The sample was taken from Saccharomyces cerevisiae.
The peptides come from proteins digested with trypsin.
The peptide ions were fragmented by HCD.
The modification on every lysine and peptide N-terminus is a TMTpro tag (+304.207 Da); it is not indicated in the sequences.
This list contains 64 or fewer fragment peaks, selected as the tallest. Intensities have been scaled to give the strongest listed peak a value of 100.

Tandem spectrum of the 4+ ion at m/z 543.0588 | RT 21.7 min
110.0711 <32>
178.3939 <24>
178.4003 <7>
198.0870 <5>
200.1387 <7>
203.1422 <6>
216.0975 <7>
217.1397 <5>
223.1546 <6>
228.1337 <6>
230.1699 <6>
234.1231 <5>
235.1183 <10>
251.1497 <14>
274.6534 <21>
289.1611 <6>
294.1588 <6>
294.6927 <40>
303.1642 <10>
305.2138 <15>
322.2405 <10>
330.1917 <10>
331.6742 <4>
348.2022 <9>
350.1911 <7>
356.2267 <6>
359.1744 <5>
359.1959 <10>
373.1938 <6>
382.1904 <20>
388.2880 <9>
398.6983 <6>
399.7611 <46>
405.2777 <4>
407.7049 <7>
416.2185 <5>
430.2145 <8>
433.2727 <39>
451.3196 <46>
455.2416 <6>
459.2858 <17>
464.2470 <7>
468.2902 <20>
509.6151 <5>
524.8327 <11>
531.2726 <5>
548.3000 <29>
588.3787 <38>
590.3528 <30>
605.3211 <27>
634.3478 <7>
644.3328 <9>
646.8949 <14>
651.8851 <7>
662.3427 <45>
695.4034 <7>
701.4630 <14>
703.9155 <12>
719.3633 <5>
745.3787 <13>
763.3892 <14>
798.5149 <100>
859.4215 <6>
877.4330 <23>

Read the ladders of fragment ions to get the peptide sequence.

The neutral mass is 2168.206 Da for the 4+ precursor at m/z 543.0588.

y ladder as read from the C-terminus, with water plus a proton (19.018) as the base:
y1 451.3196: +432.3018 = K(+304.21)
y2 588.3787: +137.0591 = H
y3 701.4630: +113.0843 = L/I
y4 798.5149: +97.0519 = P
Going from the last y ion to the whole peptide (MH+): 1370.70 = a stretch of undetermined residues

b fragments, read from the N-terminus, starting with one proton (1.007):
b1 433.2727: +432.2654 = Q with the terminal +304.21
b2 548.3000: +115.0273 = D
b3 605.3211: +57.0211 = G
b4 662.3427: +57.0216 = G
b5 763.3892: +101.0465 = T
b6 877.4330: +114.0438 = N

From b 877.4330, y 798.5149 and the neutral mass: 494.27 = a stretch of undetermined residues

Combined: QDGGTN[494.27]PLHK. These steps give only the mass of each gap. Mass does not tell L from I, so L stands for either.

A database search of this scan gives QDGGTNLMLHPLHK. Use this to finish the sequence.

LMLH accounts for the 494.27 gap (calc. 494.268).
Calculated mass 2168.202 Da; observed 2168.206 Da.

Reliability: confident
Assigned peaks: 451.3196 y1+; 588.3787 y2+; 294.6927 y2++; 701.4630 y3+; 798.5149 y4+; 399.7611 y4++; 468.2902 y5++; 524.8327 y6++; 590.3528 y7++; 646.8949 y8++; 703.9155 y9++; 433.2727 b1+; 548.3000 b2+; 605.3211 b3+; 662.3427 b4+; 763.3892 b5+; 877.4330 b6+; 695.4034 y9-NH3++; 531.2726 b2-NH3+; 644.3328 b4-H2O+; 745.3787 b5-H2O+; 859.4215 b6-H2O+; 405.2777 a1+; 634.3478 a4+; 198.0870 internal-TN-H2O; 200.1387 internal-NL-CO; 216.0975 internal-TN; 223.1546 internal-LH-CO; 228.1337 internal-NL; 235.1183 internal-HP; 251.1497 internal-LH; 348.2022 internal-LHP; 359.1744 internal-NLM; 382.1904 internal-MLH; 110.0711 immonium H; 305.2138 intact tag